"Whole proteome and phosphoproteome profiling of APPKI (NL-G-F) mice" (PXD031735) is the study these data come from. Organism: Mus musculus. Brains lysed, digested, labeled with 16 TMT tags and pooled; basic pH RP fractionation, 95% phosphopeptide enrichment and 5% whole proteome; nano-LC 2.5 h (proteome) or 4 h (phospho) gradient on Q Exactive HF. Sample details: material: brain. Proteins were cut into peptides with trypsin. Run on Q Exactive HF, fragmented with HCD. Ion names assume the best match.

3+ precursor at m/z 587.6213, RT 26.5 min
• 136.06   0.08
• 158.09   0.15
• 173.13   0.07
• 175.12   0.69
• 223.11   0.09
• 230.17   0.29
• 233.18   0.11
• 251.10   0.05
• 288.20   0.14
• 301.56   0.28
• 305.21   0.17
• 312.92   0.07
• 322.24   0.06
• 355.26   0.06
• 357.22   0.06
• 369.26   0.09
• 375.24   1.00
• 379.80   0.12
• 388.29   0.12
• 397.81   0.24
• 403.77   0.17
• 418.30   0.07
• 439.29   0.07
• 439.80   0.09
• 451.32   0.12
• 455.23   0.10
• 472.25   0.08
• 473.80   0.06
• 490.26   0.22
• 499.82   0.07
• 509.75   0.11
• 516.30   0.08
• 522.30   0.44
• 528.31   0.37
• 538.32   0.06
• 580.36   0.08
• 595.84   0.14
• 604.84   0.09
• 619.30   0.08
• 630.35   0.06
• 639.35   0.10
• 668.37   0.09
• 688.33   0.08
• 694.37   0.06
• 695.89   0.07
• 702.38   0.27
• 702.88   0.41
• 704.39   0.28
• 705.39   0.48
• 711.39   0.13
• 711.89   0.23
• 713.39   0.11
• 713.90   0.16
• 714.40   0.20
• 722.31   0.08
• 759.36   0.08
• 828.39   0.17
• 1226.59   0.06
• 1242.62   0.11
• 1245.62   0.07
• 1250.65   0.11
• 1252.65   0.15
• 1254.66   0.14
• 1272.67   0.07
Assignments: y1-NH3+ at 158.09, y1+ at 175.12, y2+ at 288.20, tag ion at 305.21, y3-H2O+ at 357.22, b1++ at 369.26, y3+ at 375.24, b2-H3PO4++ at 403.77, b3-H3PO4++ at 439.29, y4-H2O+ at 472.25, y4+ at 490.26, y5+ at 619.30, y6-H3PO4+ at 688.33, y7-H3PO4+ at 759.36
Leading candidate: (+304.21)-K(+304.21)S(+79.97)AS(+79.97)EDSIR
Certainty: 0.99
Mods: a TMTpro tag on the N-terminus, a TMTpro tag on K1, phosphorylation on S2 and phosphorylation on S4 | Calculated monoisotopic mass: 1759.8404 Da | Precursor error: +1.0 ppm | Bond coverage: 6 of 8 | Source protein: Sodium channel protein type 2 subunit alpha (Scn2a, B1AWN6) | Protein positions: 525-533 | Species: Mus musculus | Neutral mass: 1759.842 Da | Order not shown by the fragments: S2-S4